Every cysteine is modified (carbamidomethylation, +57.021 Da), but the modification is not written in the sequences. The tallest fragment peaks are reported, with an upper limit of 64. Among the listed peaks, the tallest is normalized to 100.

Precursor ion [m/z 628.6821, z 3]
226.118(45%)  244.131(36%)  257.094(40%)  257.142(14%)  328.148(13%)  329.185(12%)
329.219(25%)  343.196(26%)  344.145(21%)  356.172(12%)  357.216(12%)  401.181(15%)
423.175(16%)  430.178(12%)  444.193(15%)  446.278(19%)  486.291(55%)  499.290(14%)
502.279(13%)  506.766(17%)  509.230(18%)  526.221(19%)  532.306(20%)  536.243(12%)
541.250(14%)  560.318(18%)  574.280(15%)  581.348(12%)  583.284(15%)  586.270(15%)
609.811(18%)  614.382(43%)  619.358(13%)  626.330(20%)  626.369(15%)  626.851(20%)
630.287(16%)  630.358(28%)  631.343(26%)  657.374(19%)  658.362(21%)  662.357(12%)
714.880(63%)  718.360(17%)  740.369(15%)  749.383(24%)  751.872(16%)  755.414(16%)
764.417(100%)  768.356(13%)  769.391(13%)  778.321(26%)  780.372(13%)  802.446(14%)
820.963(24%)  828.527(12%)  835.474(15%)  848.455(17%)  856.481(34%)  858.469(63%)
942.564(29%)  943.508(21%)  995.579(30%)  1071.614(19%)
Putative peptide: ATAIVDELENTIKPIEK (secure, 99%)
Modifications: none
Calculated mass: 1883.0252 Da
Bonds covered: 10 of 16
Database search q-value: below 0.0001
Measured neutral mass: 1883.024 Da
Peak labels:
b3-H2O: 226.118
b3: 244.131
int NTI: 329.185
a4: 329.219
int VDE: 344.145
b4: 357.216
y4: 486.291
y5: 614.382
y11++: 657.374
y12++: 714.880
y13-H2O++: 755.414
y13++: 764.417
y14++: 820.963
y7: 828.527
y15++: 856.481
y8: 942.564
y9: 1071.614

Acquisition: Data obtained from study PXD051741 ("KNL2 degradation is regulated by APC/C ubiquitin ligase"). The specimen is from Arabidopsis thaliana. Conditions of this sample: extract: IgG bead affinity purification, in-gel tryptic digest. Digestion protease: trypsin. The instrument used was maXis.